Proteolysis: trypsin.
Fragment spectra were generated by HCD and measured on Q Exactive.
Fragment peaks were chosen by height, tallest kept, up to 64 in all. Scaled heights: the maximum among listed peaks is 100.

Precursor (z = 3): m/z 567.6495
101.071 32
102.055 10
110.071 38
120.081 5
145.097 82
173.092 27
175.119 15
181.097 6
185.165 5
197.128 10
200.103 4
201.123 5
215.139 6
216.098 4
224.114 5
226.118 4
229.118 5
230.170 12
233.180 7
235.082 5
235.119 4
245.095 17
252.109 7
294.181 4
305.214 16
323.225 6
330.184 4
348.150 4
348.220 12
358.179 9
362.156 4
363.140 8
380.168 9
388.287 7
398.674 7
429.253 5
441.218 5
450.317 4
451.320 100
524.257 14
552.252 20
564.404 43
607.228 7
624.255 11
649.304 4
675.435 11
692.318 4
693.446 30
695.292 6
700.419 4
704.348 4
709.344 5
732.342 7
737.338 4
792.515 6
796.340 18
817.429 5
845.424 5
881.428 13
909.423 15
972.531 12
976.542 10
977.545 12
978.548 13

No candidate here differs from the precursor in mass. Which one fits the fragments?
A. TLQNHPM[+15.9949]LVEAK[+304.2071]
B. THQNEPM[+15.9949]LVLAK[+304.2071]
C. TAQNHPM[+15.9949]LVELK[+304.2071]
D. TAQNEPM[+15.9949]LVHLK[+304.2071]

C fits best.

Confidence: 99%
Matched peaks: 451.32: y1, 564.40: y2, 693.45: y3, 792.52: y4, 173.09: b2, 552.25: b5, 649.30: b6, 796.34: b7, 398.67: b7^2, 909.42: b8, 675.44: y3-18, 732.34: b7-64, 845.42: b8-64, 145.10: a2, 524.26: a5, 881.43: a8, 200.10: internal AQ, 201.12: internal VE-28, 224.11: internal NH-28, 229.12: internal VE, 235.12: internal HP, 245.10: internal PM[+15.9949], 252.11: internal NH, 358.18: internal PM[+15.9949]L, 380.17: internal QNH, 101.07: imm(Q), 102.06: imm(E), 110.07: imm(H), 305.21: tag ion